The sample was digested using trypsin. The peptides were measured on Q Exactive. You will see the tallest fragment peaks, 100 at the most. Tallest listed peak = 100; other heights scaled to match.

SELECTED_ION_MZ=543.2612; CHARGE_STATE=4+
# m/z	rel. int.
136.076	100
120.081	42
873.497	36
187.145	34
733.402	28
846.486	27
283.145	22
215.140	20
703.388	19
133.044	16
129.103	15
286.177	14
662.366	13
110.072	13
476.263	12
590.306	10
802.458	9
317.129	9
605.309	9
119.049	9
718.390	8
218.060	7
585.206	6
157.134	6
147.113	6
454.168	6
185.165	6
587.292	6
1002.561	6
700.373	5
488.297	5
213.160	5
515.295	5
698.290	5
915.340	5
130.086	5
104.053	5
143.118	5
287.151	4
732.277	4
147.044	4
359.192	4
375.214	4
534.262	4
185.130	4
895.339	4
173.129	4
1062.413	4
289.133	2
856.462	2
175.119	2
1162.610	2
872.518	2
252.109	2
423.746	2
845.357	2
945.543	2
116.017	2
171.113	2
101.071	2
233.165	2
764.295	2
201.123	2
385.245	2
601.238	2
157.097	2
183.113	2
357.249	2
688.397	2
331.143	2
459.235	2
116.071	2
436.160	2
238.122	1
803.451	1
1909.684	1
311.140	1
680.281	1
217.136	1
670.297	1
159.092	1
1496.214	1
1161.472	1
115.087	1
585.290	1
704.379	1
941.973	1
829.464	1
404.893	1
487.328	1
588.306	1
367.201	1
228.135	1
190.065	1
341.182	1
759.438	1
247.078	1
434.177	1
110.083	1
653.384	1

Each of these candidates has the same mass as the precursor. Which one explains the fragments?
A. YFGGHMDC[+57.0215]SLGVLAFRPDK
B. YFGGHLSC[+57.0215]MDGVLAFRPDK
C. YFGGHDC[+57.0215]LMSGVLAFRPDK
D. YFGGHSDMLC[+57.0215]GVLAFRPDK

Choice D (YFGGHSDMLC[+57.0215]GVLAFRPDK). Matched b and y ions by option: 11 for A, 11 for B, 11 for C and 14 for D.

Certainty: 0.99
Explained peaks: [(104.05, "Imm-M"), (110.07, "Imm-H"), (120.08, "Imm-F"), (129.10, "y1-H2O"), (130.09, "y1-NH3"), (133.04, "Imm-C(cam)"), (136.08, "Imm-Y"), (147.11, "y1"), (157.10, "int. GV"), (157.13, "int. LA-CO"), (185.13, "int. LA"), (185.17, "int. VL-CO"), (190.07, "int. C[+57.0215]G-CO"), (213.16, "int. VL"), (218.06, "int. C[+57.0215]G"), (252.11, "int. GGH"), (283.15, "a2"), (311.14, "b2"), (317.13, "int. C[+57.0215]GV"), (331.14, "int. LC[+57.0215]G"), (341.18, "y3-H2O"), (359.19, "y3"), (367.20, "y6++"), (375.21, "int. AFR"), (423.75, "y7++"), (488.30, "int. LAFR"), (515.30, "y4"), (662.37, "y5"), (733.40, "y6"), (764.30, "b7"), (829.46, "y7-NH3"), (846.49, "y7"), (895.34, "b8"), (945.54, "y8"), (1002.56, "y9"), (1162.61, "y10")]